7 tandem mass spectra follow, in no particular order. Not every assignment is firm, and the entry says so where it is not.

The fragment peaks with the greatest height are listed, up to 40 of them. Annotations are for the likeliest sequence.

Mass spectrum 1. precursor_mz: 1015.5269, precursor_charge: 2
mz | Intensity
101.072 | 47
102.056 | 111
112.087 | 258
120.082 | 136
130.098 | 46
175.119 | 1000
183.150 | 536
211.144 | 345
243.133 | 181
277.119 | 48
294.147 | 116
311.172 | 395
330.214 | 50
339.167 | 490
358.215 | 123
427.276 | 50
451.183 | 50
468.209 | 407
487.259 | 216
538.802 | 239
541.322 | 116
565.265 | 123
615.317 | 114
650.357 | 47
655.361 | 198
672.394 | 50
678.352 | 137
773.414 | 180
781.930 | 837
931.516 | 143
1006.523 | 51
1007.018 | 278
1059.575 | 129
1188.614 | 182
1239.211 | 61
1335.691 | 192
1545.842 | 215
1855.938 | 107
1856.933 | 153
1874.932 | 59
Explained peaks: no assignments
Sequence: no reliable match

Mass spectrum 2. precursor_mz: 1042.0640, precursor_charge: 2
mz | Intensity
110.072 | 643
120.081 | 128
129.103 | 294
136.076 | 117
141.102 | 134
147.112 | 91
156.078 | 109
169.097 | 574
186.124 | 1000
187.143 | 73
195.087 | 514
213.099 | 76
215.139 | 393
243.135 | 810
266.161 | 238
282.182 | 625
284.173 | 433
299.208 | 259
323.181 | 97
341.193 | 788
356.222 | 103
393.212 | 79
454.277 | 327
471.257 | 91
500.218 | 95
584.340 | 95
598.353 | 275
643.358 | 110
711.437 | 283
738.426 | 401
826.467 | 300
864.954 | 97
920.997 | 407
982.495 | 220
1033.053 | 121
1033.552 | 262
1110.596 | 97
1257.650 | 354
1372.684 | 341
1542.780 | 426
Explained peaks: [(243.14, "b2"), (341.19, "y3"), (110.07, "Imm-H"), (195.09, "int. GH"), (284.17, "y2"), (1542.78, "y14"), (921.00, "y16^2"), (738.43, "y7"), (215.14, "a2"), (1257.65, "y11"), (1372.68, "y12"), (454.28, "y4"), (826.47, "b7"), (129.10, "y1-H2O"), (711.44, "b6"), (598.35, "b5"), (1033.55, "parent-NH3^2"), (299.21, "int. LK[+57.0215]"), (266.16, "y2-H2O"), (982.50, "y9"), (120.08, "Imm-F"), (1033.05, "parent-H2O^2"), (356.22, "b3"), (323.18, "y3-H2O"), (1110.60, "y10"), (147.11, "y1"), (471.26, "int. K[+57.0215]GID")]
Sequence: IELK[+57.0215]GIDFKEDGNILGHK (good)
Calculated mass: 2082.1110 Da; Bonds covered: 13 of 17; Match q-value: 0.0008; Organism: Aequorea victoria

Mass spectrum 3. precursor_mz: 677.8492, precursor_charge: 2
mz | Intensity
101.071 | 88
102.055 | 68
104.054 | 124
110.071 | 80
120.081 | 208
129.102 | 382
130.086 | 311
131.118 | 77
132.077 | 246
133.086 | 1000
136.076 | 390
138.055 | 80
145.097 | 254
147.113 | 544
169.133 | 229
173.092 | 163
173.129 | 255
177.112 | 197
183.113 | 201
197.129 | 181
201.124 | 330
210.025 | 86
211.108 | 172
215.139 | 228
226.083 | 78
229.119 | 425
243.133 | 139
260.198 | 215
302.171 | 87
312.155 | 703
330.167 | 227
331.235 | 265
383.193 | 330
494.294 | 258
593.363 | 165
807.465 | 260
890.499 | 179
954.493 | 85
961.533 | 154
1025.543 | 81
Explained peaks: [(312.16, "b3-H2O"), (147.11, "y1"), (229.12, "b2"), (136.08, "Imm-Y"), (129.10, "y1-H2O"), (383.19, "b4-H2O"), (201.12, "a2"), (130.09, "y1-NH3"), (331.24, "y3"), (807.47, "y7"), (494.29, "y4"), (145.10, "int. TA-CO"), (330.17, "b3"), (260.20, "y2"), (890.50, "y8-CH4SO"), (211.11, "b2-H2O"), (593.36, "y5"), (173.09, "int. TA"), (961.53, "y9-CH4SO"), (104.05, "Imm-M"), (302.17, "a3"), (954.49, "y8"), (1025.54, "y9"), (102.06, "a1")]
Sequence: [+27.9949]-TVTAM[+15.9949]DVVYALK (good)
Calculated mass: 1353.6850 Da; Bonds covered: 9 of 11; Organism: Homo sapiens

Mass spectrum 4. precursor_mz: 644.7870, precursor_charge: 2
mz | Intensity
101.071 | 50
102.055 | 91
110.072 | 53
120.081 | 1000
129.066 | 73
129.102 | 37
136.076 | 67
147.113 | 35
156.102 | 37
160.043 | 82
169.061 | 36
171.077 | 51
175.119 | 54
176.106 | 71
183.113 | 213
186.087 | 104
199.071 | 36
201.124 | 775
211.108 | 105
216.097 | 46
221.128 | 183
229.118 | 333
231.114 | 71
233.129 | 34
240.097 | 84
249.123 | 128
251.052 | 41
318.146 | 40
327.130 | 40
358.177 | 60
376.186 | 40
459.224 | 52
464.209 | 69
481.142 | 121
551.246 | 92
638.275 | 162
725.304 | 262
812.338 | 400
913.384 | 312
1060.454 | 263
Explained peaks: [(120.08, "Imm-F"), (201.12, "a2"), (812.34, "y8"), (229.12, "b2"), (913.38, "y9"), (1060.45, "y10"), (725.30, "y7"), (221.13, "int. FT-CO"), (638.28, "y6"), (249.12, "int. FT"), (211.11, "b2-H2O"), (551.25, "y5"), (102.06, "a1"), (231.11, "int. FT-H2O"), (464.21, "y4"), (358.18, "b3-H2O"), (175.12, "y1"), (459.22, "b4-H2O"), (376.19, "b3")]
Sequence: EVFTSSSSSSS[+27.9949]R (speculative) or EVFTSSSSS[+27.9949]SSR (speculative) or EVFTSSSSSS[+27.9949]SR (speculative)
Organism: Homo sapiens

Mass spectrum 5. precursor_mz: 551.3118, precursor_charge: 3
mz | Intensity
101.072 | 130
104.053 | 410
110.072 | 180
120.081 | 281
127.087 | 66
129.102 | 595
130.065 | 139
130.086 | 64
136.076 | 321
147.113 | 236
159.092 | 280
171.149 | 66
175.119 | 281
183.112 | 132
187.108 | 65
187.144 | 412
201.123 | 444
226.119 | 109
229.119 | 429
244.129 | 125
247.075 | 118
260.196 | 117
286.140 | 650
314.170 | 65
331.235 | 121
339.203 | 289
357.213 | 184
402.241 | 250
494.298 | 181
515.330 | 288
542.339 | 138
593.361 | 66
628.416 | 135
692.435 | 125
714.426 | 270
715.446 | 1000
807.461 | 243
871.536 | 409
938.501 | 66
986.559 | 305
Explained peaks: [(129.10, "y1-H2O"), (104.05, "Imm-M"), (136.08, "Imm-Y"), (714.43, "b6"), (807.46, "y7"), (147.11, "y1"), (494.30, "y4"), (542.34, "b4"), (692.44, "y6"), (331.24, "y3"), (260.20, "y2"), (593.36, "y5"), (938.50, "y8"), (314.17, "int. DVV"), (130.09, "y1-NH3")]
Sequence: RK[+57.0215]TVTAMDVVYALK (fair)

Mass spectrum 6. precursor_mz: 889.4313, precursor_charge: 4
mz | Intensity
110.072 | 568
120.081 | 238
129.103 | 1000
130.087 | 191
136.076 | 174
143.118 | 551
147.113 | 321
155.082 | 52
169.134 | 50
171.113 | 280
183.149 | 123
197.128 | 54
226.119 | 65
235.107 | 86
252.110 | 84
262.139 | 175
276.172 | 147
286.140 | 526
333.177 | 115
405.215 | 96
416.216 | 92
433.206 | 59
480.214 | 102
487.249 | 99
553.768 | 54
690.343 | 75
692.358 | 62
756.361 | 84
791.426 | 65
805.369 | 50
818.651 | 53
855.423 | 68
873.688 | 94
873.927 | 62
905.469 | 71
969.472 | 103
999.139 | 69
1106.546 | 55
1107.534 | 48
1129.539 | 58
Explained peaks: [(129.10, "y1-H2O"), (110.07, "Imm-H"), (143.12, "a2"), (286.14, "b3"), (147.11, "y1"), (171.11, "b2"), (120.08, "Imm-F"), (130.09, "y1-NH3"), (262.14, "y2"), (136.08, "Imm-Y"), (276.17, "int. FK"), (333.18, "y3"), (480.21, "b9-NH3^2"), (405.22, "a4"), (756.36, "y12^2"), (690.34, "b6"), (433.21, "b4"), (1129.54, "y9-H2O"), (805.37, "b7")]
Sequence: GIDFKEDGNILGHKLEYNYNSH[+57.0215]NVYIMADK (speculative) or GIDFKEDGNILGHK[+57.0215]LEYNYNSHNVYIMADK (speculative) or GIDFKEDGNILGH[+57.0215]KLEYNYNSHNVYIMADK (speculative)

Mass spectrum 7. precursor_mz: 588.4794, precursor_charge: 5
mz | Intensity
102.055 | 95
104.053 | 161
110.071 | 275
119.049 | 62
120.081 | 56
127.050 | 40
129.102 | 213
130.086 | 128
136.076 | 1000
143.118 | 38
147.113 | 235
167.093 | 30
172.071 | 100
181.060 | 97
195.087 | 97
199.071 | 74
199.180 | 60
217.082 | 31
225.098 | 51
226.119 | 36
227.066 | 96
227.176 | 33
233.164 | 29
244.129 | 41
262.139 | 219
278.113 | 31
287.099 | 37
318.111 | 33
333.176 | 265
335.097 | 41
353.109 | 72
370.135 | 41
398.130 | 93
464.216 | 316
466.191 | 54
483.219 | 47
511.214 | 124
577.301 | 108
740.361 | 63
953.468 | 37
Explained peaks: [(136.08, "Imm-Y"), (464.22, "y4"), (110.07, "Imm-H"), (333.18, "y3"), (147.11, "y1"), (262.14, "y2"), (129.10, "y1-H2O"), (104.05, "Imm-M"), (130.09, "y1-NH3"), (511.21, "b5-H2O"), (577.30, "y5"), (172.07, "int. GN"), (195.09, "int. GH"), (227.07, "b2-H2O"), (102.06, "a1"), (398.13, "b4-H2O"), (740.36, "y6"), (199.18, "int. IL-CO"), (225.10, "int. SH"), (244.13, "y2-H2O"), (287.10, "int. DGN"), (953.47, "y8"), (227.18, "int. IL"), (318.11, "int. MAD"), (278.11, "int. YN"), (217.08, "a2"), (167.09, "y3^2")]
Sequence: EDGNILGHKLEYNYN[+0.9840]SHNVYIMADK (tentative) or EDGNILGHKLEYN[+0.9840]YNSHNVYIMADK (tentative) or EDGNILGHKLEYNYNSHN[+0.9840]VYIMADK (speculative)

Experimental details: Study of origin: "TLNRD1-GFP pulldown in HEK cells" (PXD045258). Source organism: Homo sapiens. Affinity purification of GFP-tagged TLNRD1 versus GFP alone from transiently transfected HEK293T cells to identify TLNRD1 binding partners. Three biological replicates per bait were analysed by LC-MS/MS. Sample conditions: strain: HEK293T; material: cell lysate; genotype: transient expression of GFP; treatment: GFP bait (control); medium: DMEM with 10% fetal bovine serum; extract: GFP-Trap pulldown. Enzymatic digestion was performed using trypsin. Data were collected with HCD fragmentation on Orbitrap Fusion Lumos.